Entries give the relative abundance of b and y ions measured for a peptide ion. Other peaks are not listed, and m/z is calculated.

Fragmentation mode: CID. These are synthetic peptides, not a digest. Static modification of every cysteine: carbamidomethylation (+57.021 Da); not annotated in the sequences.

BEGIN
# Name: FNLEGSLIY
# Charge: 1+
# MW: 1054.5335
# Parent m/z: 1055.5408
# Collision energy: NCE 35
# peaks
375.203;30 b3
504.245;45 b4
552.303;15 y5
561.267;45 b5
648.299;45 b6
681.345;90 y6
761.383;343 b7
794.429;75 y7
874.467;1000 b8
END

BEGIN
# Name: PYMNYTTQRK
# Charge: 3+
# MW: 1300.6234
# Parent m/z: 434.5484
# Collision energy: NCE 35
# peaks
147.113;40 y1
216.140;10 y3^2
261.123;160 b2
266.664;40 y4^2
303.214;90 y2
317.188;90 y5^2
392.164;50 b3
398.719;40 y6^2
455.741;110 y7^2
506.207;110 b4
521.261;1000 y8^2
532.320;380 y4
578.266;120 b9^2
602.793;960 y9^2
633.368;120 y5
669.270;100 b5
770.318;10 b6
796.431;20 y6
END

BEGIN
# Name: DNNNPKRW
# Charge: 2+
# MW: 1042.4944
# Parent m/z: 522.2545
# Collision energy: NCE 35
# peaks
205.097;60 y1
230.077;100 b2
293.677;20 y4^2
342.159;30 b6^2
344.120;50 b3
361.198;290 y2
407.720;200 y6^2
420.210;400 b7^2
458.163;210 b4
464.741;1000 y7^2
489.293;100 y3
555.216;20 b5
586.346;600 y4
683.311;70 b6
700.389;120 y5
814.432;30 y6
839.412;40 b7
END

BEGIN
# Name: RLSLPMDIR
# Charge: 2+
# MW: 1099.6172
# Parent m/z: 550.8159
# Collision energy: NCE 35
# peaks
175.119;40 y1
270.192;20 b2
288.203;710 y2
470.309;10 b4
472.765;10 y8^2
813.429;1000 b7
926.513;20 b8
944.523;10 y8
END

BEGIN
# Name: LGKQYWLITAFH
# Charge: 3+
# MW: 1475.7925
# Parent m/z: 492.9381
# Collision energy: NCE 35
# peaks
156.077;30 y1
187.595;20 y3^2
238.119;20 y4^2
294.661;200 y5^2
295.668;10 b5^2
299.208;50 b3
303.145;50 y2
351.203;80 y6^2
374.182;410 y3
388.708;260 b6^2
427.266;30 b4
444.242;50 y7^2
445.250;610 b7^2
475.230;750 y4
501.792;150 b8^2
552.316;60 b9^2
587.835;20 b10^2
588.314;1000 y5
590.330;100 b5
653.851;40 y10^2
661.369;10 b11^2
682.362;140 y11^2
701.398;300 y6
776.409;190 b6
889.493;240 b7
END

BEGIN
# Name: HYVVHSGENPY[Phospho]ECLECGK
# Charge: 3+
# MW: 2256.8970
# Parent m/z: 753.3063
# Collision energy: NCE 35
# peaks
301.130;90 b2
318.666;10 b5^2
362.182;20 b6^2
364.165;60 y3
390.693;20 b7^2
400.198;30 b3
455.214;80 b8^2
493.208;60 y4
499.266;60 b4
512.236;370 b9^2
560.762;20 b10^2
606.292;40 y5
618.227;1000 y9^2
636.325;100 b5
675.249;110 y10^2
682.277;70 b11^2
723.357;80 b6
739.770;30 y11^2
746.798;40 b12^2
766.322;50 y6
768.281;10 y12^2
780.379;20 b7
811.797;70 y13^2
826.814;60 b13^2
880.326;30 y14^2
883.356;40 b14^2
895.365;80 y7
909.421;80 b8
929.860;50 y15^2
947.877;100 b15^2
979.395;280 y16^2
1023.464;310 b9
1027.892;50 b16^2
1056.403;40 b17^2
1060.926;210 y17^2
1138.395;40 y8
1235.447;370 y9
1349.490;40 y10
END

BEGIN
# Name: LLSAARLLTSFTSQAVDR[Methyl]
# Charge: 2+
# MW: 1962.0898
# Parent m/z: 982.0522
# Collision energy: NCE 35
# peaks
304.162;20 y2
314.207;30 b3
456.282;20 b5
470.303;20 b9^2
474.267;50 y4
563.280;10 y10^2
587.353;20 b11^2
602.326;30 y5
612.383;80 b6
637.877;40 b12^2
676.364;20 y12^2
681.393;30 b13^2
689.358;100 y6
725.467;40 b7
745.422;30 b14^2
754.415;80 y13^2
780.941;50 b15^2
789.934;30 y14^2
790.405;80 y7
825.452;40 y15^2
830.475;50 b16^2
838.551;200 b8
868.968;60 y16^2
887.989;40 b17^2
925.510;30 y17^2
937.474;240 y8
939.599;120 b9
1024.506;110 y9
1026.631;60 b10
1125.553;330 y10
1173.699;140 b11
1238.638;170 y11
1274.747;120 b12
1351.722;300 y12
1361.779;60 b13
1489.837;80 b14
1560.874;60 b15
1659.943;80 b16
1774.970;1000 b17
END